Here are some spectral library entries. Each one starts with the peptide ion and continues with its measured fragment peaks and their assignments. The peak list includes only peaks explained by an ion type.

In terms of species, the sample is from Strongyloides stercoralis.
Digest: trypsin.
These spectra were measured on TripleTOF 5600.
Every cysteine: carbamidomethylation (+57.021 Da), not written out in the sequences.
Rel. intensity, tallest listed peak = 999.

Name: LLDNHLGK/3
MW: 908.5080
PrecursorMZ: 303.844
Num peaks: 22
110.0697 197 H immonium
129.1017 163 y1-H2O
147.1104 118 y1
187.1074 42 y2-NH3
199.1782 234 a2
204.1334 214 y2
227.1745 63 b2
251.1475 110 int. HL
276.1475 51 y5-NH3²⁺
317.2180 149 y3
333.6644 107 y6-NH3²⁺
365.1898 55 int. NHL
367.1342 388 int. DNH
454.2815 136 y4
480.2173 204 int. LDNH
551.3010 59 y5-NH3
568.3190 170 y5
665.3422 78 y6-H2O
666.3136 124 y6-NH3
683.3489 987 y6
779.3973 58 y7-NH3
796.4376 999 y7
Conf.: 0.99

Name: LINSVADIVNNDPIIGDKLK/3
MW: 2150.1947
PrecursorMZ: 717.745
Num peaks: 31
199.1810 550 a2
227.1743 326 b2
260.1974 63 y2
283.1400 96 int. NSV-H2O
300.1554 65 int. ADI
301.1511 182 int. NSV
315.1679 60 int. INS
341.2208 114 b3
344.1206 56 int. NND
388.2914 91 y3
410.2432 84 b4-H2O
428.2431 95 b4
443.1864 54 int. VNND
496.2735 55 int. PIIGD
509.3062 117 b5-H2O
560.3405 260 y5
673.4355 241 y6
862.4758 88 y16²⁺
883.5571 706 y8
905.9905 150 y17²⁺
963.0308 999 y18²⁺
998.6039 100 y9
1112.6228 72 y10
1209.6335 72 y11-NH3
1226.6821 227 y11
1227.6774 70 y11 iso1
1325.7518 193 y12
1553.8577 86 y14
1624.8678 188 y15
1906.9922 117 y18-H2O
2151.1919 215 precursor
Conf.: 0.99

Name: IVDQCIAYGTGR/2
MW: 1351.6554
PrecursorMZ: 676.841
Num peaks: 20
185.1660 188 a2
213.1582 256 b2
232.1405 96 y2
274.1241 49 int. CI
328.1932 87 b3
343.1626 94 int. VDQ
390.2105 299 y4
404.1270 49 int. DQC
513.2533 50 y9²⁺
517.2095 110 int. DQCI
553.2797 238 y5
624.3145 700 y6
737.3928 360 y7
897.4352 288 y8
1007.4835 65 y9-H2O
1008.4418 67 y9-NH3
1025.4958 232 y9
1123.4734 67 y10-NH3
1140.5099 999 y10
1239.5798 125 y11
Conf.: 0.99

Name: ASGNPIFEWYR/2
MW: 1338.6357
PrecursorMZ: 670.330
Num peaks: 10
120.0781 172 F immonium
136.0734 119 Y immonium
159.0748 147 b2
330.1368 133 b4
410.1724 110 b5-NH3
653.3103 250 y4
800.3715 641 y5
913.4617 295 y6
1010.5213 999 y7
1181.5685 209 y9
Conf.: 0.99

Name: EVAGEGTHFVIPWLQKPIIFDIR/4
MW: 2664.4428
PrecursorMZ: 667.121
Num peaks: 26
201.1226 266 a2
211.1075 79 b2-H2O
229.1175 84 b2
282.1473 97 b3-H2O
284.1406 165 int. PW
288.2041 588 y2
339.1674 53 b4-H2O
397.2224 67 int. IPW
509.3036 81 y12³⁺
550.2969 84 y4
663.3845 76 y5
763.3394 81 b8-H2O
776.4713 47 y6
789.4410 65 y20³⁺
813.1116 111 y21³⁺
873.5247 999 y7
910.4184 129 b9-H2O
1001.6203 93 y8
1009.4744 199 b10-H2O
1122.5569 87 b11-H2O
1129.6761 111 y9
1242.7698 46 y10
1428.8219 52 y11
1525.8995 493 y12
2022.1997 43 y16
2180.2668 133 y18
Conf.: 0.99

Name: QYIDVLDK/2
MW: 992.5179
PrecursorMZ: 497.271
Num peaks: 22
130.0876 109 y1-NH3
136.0739 92 Y immonium
147.1157 111 y1
229.1185 101 int. ID
262.1386 352 y2
264.1385 155 a2
274.1157 118 b2-H2O
292.1309 68 b2
328.1857 79 int. IDV
357.2141 87 y3-H2O
375.2279 420 y3
388.1902 110 b3-NH3
392.1834 67 int. YID
474.2859 180 y4
502.2298 409 b4-H2O
503.2097 127 b4-NH3
589.3212 999 y5
601.3051 339 b5-H2O
702.4008 511 y6
714.3864 137 b6-H2O
829.4217 92 b7-H2O
993.5273 339 precursor
Conf.: 0.99